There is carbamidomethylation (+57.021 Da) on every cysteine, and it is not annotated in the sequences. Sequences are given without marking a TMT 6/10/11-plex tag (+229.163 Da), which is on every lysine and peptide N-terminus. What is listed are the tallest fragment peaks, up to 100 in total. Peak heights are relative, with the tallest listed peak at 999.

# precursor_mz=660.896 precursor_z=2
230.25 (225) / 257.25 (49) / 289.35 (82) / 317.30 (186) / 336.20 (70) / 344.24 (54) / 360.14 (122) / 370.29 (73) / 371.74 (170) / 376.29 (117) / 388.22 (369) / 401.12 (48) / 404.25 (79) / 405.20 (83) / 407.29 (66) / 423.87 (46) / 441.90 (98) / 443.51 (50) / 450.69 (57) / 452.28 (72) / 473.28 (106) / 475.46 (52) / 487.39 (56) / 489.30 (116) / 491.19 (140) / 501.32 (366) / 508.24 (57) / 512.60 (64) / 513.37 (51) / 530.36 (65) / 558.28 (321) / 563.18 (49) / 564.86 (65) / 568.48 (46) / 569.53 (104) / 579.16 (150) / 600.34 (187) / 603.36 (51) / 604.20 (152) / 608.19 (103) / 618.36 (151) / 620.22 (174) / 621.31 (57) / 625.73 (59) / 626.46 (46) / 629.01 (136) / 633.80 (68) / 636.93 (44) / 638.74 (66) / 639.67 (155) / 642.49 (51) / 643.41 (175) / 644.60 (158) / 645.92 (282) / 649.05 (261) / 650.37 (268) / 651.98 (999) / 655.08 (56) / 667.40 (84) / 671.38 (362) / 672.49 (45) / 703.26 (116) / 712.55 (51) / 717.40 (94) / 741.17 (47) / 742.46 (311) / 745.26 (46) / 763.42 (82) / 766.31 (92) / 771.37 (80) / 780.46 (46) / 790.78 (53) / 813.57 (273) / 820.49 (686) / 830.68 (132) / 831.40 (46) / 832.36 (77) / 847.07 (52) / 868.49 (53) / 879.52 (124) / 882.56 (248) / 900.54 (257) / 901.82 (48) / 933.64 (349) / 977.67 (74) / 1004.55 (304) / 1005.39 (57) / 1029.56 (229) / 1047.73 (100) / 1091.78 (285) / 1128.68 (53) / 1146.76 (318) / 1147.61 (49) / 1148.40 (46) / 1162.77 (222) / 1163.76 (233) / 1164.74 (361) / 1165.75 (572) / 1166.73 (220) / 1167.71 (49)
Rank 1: SALGLAASFVR (prob. 99%)
PTMs: only the fixed ones | Calculated mass: 1319.7764 Da | Share of listed intensity explained: 47% | Cleavages seen: 10 of 10 | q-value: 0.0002 | Organism: Paratrimastix pyriformis
Annotated peaks: 257.25 [y2-NH3] | 289.35 [a1] | 317.30 [b1] | 370.29 [b2-H2O] | 388.22 [b2] | 404.25 [y3-NH3] | 473.28 [a3] | 501.32 [b3] | 508.24 [y4] | 530.36 [a4] | 558.28 [b4] | 643.41 [a5] | 650.37 [y6] | 651.98 [prec-H2O 2+] | 671.38 [b5] | 672.49 [b5 isotope] | 742.46 [b6] | 763.42 [y7] | 813.57 [b7] | 820.49 [y8] | 882.56 [b8-H2O] | 900.54 [b8] | 933.64 [y9] | 1004.55 [y10] | 1005.39 [y10 isotope] | 1029.56 [b9-H2O] | 1047.73 [b9] | 1128.68 [b10-H2O] | 1146.76 [b10] | 1147.61 [b10 isotope]

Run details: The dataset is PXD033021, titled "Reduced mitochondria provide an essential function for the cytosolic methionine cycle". organism=Paratrimastix pyriformis. The sample: material: cells; tmt channels: differential centrifugation subcellular fractions (LOPIT). Digestion was done with trypsin. The spectra come from Orbitrap Fusion, and fragmentation was by CID. Expect fragment mass errors of up to 0.5 m/z.